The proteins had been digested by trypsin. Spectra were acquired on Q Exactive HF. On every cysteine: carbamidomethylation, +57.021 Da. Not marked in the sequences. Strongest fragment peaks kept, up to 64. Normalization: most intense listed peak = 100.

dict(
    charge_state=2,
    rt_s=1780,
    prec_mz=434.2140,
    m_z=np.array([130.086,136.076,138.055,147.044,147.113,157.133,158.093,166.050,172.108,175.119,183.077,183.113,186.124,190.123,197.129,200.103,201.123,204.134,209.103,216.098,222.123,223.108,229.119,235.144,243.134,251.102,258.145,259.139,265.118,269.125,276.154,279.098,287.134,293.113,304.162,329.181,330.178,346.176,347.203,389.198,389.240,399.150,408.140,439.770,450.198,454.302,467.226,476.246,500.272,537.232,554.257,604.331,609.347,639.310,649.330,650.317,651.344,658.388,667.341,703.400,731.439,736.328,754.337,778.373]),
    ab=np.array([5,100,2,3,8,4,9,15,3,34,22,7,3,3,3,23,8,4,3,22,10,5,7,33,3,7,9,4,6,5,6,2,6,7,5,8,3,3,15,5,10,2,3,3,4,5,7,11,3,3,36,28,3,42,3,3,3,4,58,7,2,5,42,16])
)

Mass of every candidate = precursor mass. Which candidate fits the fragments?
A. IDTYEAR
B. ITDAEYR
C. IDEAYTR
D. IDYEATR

Answer: D
b and y ions matched: 4 for A, 3 for B, 4 for C and 6 for D.

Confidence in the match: 98%
Explained peaks: y1 at 175.119, y3 at 347.203, y4 at 476.246, y5 at 639.310, y6 at 754.337, b2 at 229.119, y1-NH3 at 158.093, y2-NH3 at 259.139, y3-NH3 at 330.178, y6-H2O at 736.328, a2 at 201.123, int DYE at 408.140, Imm-Y at 136.076